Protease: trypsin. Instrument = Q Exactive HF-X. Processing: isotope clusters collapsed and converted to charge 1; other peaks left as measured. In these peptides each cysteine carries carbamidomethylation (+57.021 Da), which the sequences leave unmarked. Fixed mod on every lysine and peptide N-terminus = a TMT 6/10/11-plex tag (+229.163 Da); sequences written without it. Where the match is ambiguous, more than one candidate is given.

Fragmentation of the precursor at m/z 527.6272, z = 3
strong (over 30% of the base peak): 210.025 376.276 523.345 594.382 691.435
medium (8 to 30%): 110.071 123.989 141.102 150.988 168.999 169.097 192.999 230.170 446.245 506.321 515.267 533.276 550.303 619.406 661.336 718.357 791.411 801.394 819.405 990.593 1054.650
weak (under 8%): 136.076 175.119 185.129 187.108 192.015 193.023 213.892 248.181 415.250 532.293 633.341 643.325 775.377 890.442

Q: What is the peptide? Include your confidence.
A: SESQGTAPAFK
Reliability: confident, 99%

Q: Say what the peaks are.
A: 691.44 -> y4 | 523.35 -> y2 | 594.38 -> y3 | 376.28 -> y1 | 230.17 -> cleaved tag | 718.36 -> b5 | 801.39 -> b6-18 | 446.25 -> b2 | 141.10 -> internal AP-28 | 533.28 -> b3 | 819.41 -> b6 | 169.10 -> internal AP | 661.34 -> b4 | 515.27 -> b3-18 | 791.41 -> a6 | 506.32 -> y2-17 | 643.33 -> b4-18 | 890.44 -> b7 | 633.34 -> a4

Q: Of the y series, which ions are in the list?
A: y1, y2, y3 and y4.

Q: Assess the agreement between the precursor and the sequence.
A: From the calculated m/z, 527.6277, an error of -0.9 ppm follows.

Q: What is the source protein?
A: Myosin light chain kinase, smooth muscle (MYLK, Q15746), residues 1091 to 1101.

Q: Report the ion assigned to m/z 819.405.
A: m/z 819.405 is assigned as b6, that is, the first 6 residues (SESQGT), charge 1+.